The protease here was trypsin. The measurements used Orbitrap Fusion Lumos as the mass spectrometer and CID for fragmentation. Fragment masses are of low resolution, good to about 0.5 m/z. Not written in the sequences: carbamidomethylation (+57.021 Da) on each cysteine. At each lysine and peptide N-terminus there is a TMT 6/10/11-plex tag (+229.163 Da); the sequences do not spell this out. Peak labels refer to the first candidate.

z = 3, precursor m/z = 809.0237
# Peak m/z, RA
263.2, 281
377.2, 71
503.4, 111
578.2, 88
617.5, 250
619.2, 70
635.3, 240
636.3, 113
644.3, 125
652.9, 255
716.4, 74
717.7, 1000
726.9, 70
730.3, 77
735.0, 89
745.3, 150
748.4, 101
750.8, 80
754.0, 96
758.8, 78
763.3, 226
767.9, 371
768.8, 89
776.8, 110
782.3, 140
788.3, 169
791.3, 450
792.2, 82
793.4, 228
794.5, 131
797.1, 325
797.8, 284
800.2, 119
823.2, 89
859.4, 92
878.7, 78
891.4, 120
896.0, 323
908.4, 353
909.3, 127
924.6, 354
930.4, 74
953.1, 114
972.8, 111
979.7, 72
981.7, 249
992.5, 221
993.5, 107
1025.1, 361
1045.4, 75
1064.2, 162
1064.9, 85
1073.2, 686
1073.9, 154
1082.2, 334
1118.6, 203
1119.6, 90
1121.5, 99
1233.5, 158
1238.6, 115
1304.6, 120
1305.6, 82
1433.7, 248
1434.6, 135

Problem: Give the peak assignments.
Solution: 263.2 [y2 +PF]; 578.2 [y6]; 635.3 [y7 +G]; 763.3 [y8 +Q]; 891.4 [y9 +Q]; 992.5 [y10 +T]; 1121.5 [y11 +E]; 793.4 [b5]; 908.4 [b6 +D]; 1118.6 [b8 +PL]; 1233.5 [b9 +D]; 1304.6 [b10 +A]; 652.9 [b10^2+]; 1433.7 [b11 +E]; 717.7 [b11^2+]; 767.9 [b12^2+ +T]; 896.0 [b14^2+ +QQ]; 924.6 [b15^2+ +G]; 953.1 [b16^2+ +G]; 981.7 [b17^2+ +G]; 1025.1 [b18^2+ +S]; 1082.2 [b19^2+ +N]; 745.3 [y8-H2O]; 758.8 [b12-H2O^2+]; 1073.2 [b19-H2O^2+]; 503.4 [b7^2+ or y5-H2O]; 636.3 [y7 isotope]; 794.5 [b5 isotope]; 909.3 [b6 isotope]; 993.5 [y10 isotope]; 1119.6 [b8 isotope]; 1305.6 [b10 isotope]; 1434.6 [b11 isotope]

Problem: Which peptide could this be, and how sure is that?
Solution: FDDGEDPLDAETQQGGGSNPF - 99%

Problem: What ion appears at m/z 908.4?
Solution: mz=908.4; ion=b6; description=the first 6 residues (FDDGED), charge 1+

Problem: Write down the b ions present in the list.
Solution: b5, b6, b8, b9, b10, b11, b12, b14, b15, b16, b17, b18 and b19.